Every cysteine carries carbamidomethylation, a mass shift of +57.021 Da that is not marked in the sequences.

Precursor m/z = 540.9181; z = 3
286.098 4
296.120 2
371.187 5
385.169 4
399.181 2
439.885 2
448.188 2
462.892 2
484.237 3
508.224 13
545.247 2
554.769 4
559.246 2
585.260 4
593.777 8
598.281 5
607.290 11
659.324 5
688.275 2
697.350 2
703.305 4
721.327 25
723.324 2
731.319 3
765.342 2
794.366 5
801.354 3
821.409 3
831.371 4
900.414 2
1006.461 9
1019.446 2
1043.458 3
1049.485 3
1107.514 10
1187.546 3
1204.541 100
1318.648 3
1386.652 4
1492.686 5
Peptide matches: {"ESSLPTDAVNVGGHTH": "90%"}
Modified residues: none | Molecular formula: C67H105N21O26 | Theoretical neutral mass: 1619.7540 Da | Error: -13.2 ppm | Matched intensity: 77% | Cleavages seen: 8 of 15 | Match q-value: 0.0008 | Measured neutral mass: 1619.732 Da
Peak annotations: {"b3-H2O": 286.098, "internal PTDA": 385.169, "b4-H2O": 399.181, "y13³⁺": 439.885, "internal PTDAV": 484.237, "y5": 508.224, "y11-H2O²⁺": 545.247, "y12-H2O²⁺": 593.777, "internal PTDAVN": 598.281, "y6": 607.290, "y13²⁺": 659.324, "y7": 721.327, "b8": 801.354, "b9": 900.414, "y10": 1006.461, "y11": 1107.514, "y12-NH3": 1187.546, "y12": 1204.541, "y14-H2O": 1386.652}

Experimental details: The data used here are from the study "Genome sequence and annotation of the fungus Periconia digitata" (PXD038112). The sample comes from Periconia digitata. Conditions of this sample: strain: Y3 (CNCM I-4278); material: mycelium. The peptides result from digestion with trypsin. Instrument for these spectra: timsTOF Pro.